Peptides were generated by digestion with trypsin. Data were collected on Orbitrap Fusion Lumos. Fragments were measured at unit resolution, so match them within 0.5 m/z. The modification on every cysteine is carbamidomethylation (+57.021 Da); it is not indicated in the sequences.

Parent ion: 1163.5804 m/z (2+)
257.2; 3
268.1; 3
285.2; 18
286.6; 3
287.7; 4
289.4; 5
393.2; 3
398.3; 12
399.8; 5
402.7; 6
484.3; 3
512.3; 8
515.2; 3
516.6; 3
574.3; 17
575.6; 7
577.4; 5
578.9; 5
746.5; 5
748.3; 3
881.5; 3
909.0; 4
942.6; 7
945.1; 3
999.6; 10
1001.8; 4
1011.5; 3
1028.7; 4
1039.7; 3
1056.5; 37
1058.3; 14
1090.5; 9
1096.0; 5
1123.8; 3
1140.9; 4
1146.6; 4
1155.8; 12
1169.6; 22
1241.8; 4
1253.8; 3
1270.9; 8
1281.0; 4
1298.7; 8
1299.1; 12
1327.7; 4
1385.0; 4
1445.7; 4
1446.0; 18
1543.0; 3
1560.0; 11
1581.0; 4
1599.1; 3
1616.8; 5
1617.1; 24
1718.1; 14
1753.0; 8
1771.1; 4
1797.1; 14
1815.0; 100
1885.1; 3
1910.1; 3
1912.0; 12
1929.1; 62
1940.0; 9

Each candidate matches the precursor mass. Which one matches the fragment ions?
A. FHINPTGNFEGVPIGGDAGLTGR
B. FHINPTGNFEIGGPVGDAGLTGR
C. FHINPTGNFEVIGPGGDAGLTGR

B
Matched b and y ions per candidate: 18 for A, 24 for B and 18 for C.

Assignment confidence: 99%
Peaks accounted for: a2 = 257.2, b2 = 285.2, b3 = 398.3, a4 = 484.3, b4 = 512.3, y6 = 574.3, y8 = 746.5, b8 = 881.5, y10 = 942.6, y11 = 999.6, b9-NH3 = 1011.5, b9 = 1028.7, y12-NH3 = 1039.7, y12 = 1056.5, y22²⁺ = 1090.5, y13 = 1169.6, b11-NH3 = 1253.8, b11 = 1270.9, y14 = 1298.7, b12 = 1327.7, y15 = 1446.0, y16 = 1560.0, b15 = 1581.0, y17-H2O = 1599.1, y17 = 1617.1, y18 = 1718.1, b17 = 1753.0, y19-H2O = 1797.1, y19 = 1815.0, y20-NH3 = 1912.0, y20 = 1929.1